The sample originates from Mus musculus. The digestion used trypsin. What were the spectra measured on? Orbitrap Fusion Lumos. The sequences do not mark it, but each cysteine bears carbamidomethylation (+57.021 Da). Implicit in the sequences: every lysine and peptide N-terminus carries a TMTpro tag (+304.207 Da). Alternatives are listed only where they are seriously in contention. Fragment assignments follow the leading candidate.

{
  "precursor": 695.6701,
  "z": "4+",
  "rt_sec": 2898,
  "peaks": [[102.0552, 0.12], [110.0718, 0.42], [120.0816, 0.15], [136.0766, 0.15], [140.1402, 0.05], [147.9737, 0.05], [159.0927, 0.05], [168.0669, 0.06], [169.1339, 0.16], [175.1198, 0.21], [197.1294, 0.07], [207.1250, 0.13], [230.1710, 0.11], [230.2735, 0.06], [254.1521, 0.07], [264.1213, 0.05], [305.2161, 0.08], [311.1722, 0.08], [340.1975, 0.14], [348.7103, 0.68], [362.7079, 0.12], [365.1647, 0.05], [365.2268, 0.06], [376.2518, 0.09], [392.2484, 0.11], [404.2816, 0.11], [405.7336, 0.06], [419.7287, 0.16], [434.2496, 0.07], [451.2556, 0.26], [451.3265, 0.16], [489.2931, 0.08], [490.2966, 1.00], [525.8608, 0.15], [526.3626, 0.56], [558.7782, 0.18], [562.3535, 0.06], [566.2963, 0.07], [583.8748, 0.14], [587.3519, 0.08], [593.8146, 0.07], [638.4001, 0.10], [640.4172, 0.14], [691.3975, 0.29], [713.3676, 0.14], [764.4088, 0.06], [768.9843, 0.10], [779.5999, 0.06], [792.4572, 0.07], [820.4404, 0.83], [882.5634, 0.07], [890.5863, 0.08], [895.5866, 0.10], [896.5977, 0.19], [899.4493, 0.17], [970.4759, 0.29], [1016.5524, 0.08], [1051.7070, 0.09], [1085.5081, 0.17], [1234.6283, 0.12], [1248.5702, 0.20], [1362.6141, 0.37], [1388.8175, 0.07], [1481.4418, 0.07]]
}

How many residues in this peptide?
19 residues long.

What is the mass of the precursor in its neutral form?
The expression (m/z − 1.00728) × 4 evaluates to 2778.651 Da.

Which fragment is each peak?
451.3265: y1, 1051.7070: y4, 526.3626: y4^2, 583.8748: y5^2, 640.4172: y6^2, 768.9843: y9^2, 392.2484: b1, 562.3535: b3, 691.3975: b4, 820.4404: b5, 1016.5524: b7, 254.1521: internal PVG, 311.1722: internal PVGG, 102.0552: E immonium, 305.2161: tag ion

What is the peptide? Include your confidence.
SLGEEPVGGLGSLLDPAKK, probability 99%
Further peaks fit a co-eluting peptide: ANPHNYDAWFDYLR (3+, m/z 696.01): 175.1198: y1, 490.2966: b2, 566.2963: y4, 587.3519: b3, 713.3676: y5, 899.4493: y6, 970.4759: y7, 1085.5081: y8, 1248.5702: y9, 1362.6141: y10